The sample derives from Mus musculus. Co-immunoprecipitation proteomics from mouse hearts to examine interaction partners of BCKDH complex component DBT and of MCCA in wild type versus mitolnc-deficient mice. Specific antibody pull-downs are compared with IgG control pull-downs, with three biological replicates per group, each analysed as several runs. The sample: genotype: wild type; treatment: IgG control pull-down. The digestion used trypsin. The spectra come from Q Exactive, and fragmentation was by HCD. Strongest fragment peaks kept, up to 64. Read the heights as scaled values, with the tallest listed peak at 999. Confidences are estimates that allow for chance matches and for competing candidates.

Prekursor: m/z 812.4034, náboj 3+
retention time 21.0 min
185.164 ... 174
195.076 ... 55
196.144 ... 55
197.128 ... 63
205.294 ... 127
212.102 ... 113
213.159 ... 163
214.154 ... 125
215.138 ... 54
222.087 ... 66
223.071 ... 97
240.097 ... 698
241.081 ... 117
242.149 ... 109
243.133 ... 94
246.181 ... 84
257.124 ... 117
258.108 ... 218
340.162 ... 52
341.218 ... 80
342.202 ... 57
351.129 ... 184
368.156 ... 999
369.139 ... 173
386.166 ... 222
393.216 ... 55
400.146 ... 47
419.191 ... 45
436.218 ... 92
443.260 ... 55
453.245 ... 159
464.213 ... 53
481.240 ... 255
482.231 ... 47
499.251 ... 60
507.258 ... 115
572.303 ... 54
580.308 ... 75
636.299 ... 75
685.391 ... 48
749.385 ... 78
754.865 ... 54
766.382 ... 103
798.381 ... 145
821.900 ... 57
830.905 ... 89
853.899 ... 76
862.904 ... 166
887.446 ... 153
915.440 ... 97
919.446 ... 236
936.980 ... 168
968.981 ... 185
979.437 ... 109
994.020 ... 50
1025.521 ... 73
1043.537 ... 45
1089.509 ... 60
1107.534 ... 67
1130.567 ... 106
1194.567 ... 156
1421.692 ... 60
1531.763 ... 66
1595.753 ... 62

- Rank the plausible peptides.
  EQQIVIQ(+0.98)SSGGLSKDDIENM(+15.99)VK
Certainty: 99%

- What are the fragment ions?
  185.164 [int IV-28], 213.159 [int IV], 214.154 [int QI-28], 215.138 [int IQ(+0.98)-28], 240.097 [b2-18], 241.081 [b2-17], 242.149 [int QI], 243.133 [int IQ(+0.98)], 246.181 [y2], 257.124 [int QQ], 258.108 [b2], 341.218 [int QIV], 342.202 [int VIQ(+0.98)], 368.156 [b3-18], 369.139 [b3-17], 386.166 [b3], 393.216 [y3], 443.260 [y4-64], 481.240 [b4-18], 499.251 [b4], 507.258 [y4], 572.303 [y5-64], 580.308 [b5-18], 636.299 [y5], 685.391 [y6-64], 749.385 [y6], 754.865 [y14^2], 766.382 [y15-64^2], 798.381 [y15^2], 830.905 [y16-64^2], 853.899 [y16-18^2], 862.904 [y16^2], 887.446 [y17-64^2], 915.440 [y8-64], 919.446 [y17^2], 936.980 [y18-64^2], 968.981 [y18^2], 979.437 [y8], 1025.521 [y19^2], 1043.537 [y9-64], 1107.534 [y9], 1130.567 [y10-64], 1194.567 [y10], 1421.692 [y13], 1531.763 [y15-64], 1595.753 [y15]

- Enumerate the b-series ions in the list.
  b2, b3 and b4.

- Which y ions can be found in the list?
  y2, y3, y4, y5, y6, y8, y9, y10, y13, y14, y15, y16, y17, y18 and y19.